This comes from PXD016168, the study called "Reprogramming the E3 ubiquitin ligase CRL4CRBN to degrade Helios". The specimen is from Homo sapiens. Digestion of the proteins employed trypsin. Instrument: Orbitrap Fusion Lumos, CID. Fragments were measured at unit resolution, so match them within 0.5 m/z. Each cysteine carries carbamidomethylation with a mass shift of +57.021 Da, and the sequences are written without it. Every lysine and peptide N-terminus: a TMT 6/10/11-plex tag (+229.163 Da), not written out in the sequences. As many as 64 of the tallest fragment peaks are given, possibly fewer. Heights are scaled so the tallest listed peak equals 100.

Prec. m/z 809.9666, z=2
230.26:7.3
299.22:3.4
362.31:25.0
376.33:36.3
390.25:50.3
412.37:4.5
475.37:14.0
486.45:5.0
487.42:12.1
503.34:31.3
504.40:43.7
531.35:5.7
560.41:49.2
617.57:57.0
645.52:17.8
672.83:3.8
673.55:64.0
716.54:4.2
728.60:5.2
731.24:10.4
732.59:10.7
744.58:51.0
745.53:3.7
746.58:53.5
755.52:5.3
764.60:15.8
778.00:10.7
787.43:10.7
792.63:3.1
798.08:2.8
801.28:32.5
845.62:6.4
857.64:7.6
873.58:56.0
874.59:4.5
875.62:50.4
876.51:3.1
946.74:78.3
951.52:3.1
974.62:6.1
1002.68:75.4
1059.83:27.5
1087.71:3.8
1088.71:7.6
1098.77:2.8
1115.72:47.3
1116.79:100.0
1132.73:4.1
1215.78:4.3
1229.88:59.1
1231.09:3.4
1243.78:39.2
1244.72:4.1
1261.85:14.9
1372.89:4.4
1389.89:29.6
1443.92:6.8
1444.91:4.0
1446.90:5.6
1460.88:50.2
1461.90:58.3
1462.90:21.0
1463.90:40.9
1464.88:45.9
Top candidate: CLGLAEEIQK
Probability: 99%
Mass error: +1.3 ppm
Bond coverage: 9 of 9
Protein: Biliverdin reductase A (BLVRA, P53004)
Position in protein: 281-290
Measured neutral mass: 1617.919 Da
Specificity: one end was not made by the enzyme
Fragment assignments:
230.26:7.3 "unknown"
299.22:3.4 "unknown"
362.31:25.0 "a1"
376.33:36.3 "y1"
390.25:50.3 "b1"
412.37:4.5 "unknown"
475.37:14.0 "a2"
486.45:5.0 "y2-H2O"
487.42:12.1 "y2-NH3"
503.34:31.3 "b2"
504.40:43.7 "y2"
531.35:5.7 "unknown"
560.41:49.2 "b3"
617.57:57.0 "y3"
645.52:17.8 "a4"
672.83:3.8 "unknown"
673.55:64.0 "b4"
716.54:4.2 "a5"
728.60:5.2 "y4-H2O"
731.24:10.4 "unknown"
732.59:10.7 "unknown"
744.58:51.0 "b5"
745.53:3.7 "b5 isotope"
746.58:53.5 "y4"
755.52:5.3 "unknown"
764.60:15.8 "unknown"
778.00:10.7 "unknown"
787.43:10.7 "unknown"
792.63:3.1 "unknown"
798.08:2.8 "unknown"
801.28:32.5 "p-H2O++"
845.62:6.4 "a6"
857.64:7.6 "y5-H2O"
873.58:56.0 "b6"
874.59:4.5 "b6 isotope"
875.62:50.4 "y5"
876.51:3.1 "y5 isotope"
946.74:78.3 "y6"
951.52:3.1 "unknown"
974.62:6.1 "a7"
1002.68:75.4 "b7"
1059.83:27.5 "y7"
1087.71:3.8 "a8"
1088.71:7.6 "unknown"
1098.77:2.8 "y8-H2O"
1115.72:47.3 "b8"
1116.79:100.0 "y8"
1132.73:4.1 "unknown"
1215.78:4.3 "a9"
1229.88:59.1 "y9"
1231.09:3.4 "unknown"
1243.78:39.2 "b9"
1244.72:4.1 "b9 isotope"
1261.85:14.9 "unknown"
1372.89:4.4 "unknown"
1389.89:29.6 "unknown"
1443.92:6.8 "unknown"
1444.91:4.0 "unknown"
1446.90:5.6 "unknown"
1460.88:50.2 "unknown"
1461.90:58.3 "unknown"
1462.90:21.0 "unknown"
1463.90:40.9 "unknown"
1464.88:45.9 "unknown"